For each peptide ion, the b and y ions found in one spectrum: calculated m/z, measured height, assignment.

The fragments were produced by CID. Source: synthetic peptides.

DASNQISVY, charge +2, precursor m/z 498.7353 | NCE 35
182.081=75.0 y1, 187.071=4.5 b2, 281.150=0.4 y2, 368.182=13.8 y3, 388.146=0.1 b4, 481.266=44.2 y4, 609.324=0.2 y5, 629.289=24.2 b6
716.321=3.7 b7, 723.367=0.2 y6, 815.389=100.0 b8, 881.436=0.1 y8

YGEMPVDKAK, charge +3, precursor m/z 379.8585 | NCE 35
147.113=1.7 y1, 173.626=0.9 y3(2+), 218.150=0.8 y2, 221.092=10.7 b2, 231.140=1.1 y4(2+), 280.674=0.2 y5(2+), 329.200=11.2 y6(2+), 346.245=2.9 y3
350.135=4.9 b3, 394.720=14.1 y7(2+), 459.242=21.0 y8(2+), 461.272=17.7 y4, 481.175=6.6 b4, 487.752=100.0 y9(2+), 496.231=1.4 b9(2+), 560.340=5.6 y5
578.228=5.5 b5, 657.393=10.1 y6, 677.296=0.3 b6, 788.433=0.5 y7, 792.323=0.6 b7, 920.418=0.1 b8

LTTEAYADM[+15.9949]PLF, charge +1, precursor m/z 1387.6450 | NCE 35
445.229=1.4 b4, 516.266=2.6 b5, 523.258=12.7 y4, 638.285=4.9 y5, 679.330=9.5 b6, 709.323=12.0 y6, 750.367=6.2 b7, 865.394=18.8 b8
872.386=29.8 y7, 943.423=15.5 y8, 1012.429=100.0 b9, 1072.466=3.9 y9, 1109.482=7.9 b10, 1173.513=8.2 y10, 1222.566=67.9 b11, 1274.561=0.4 y11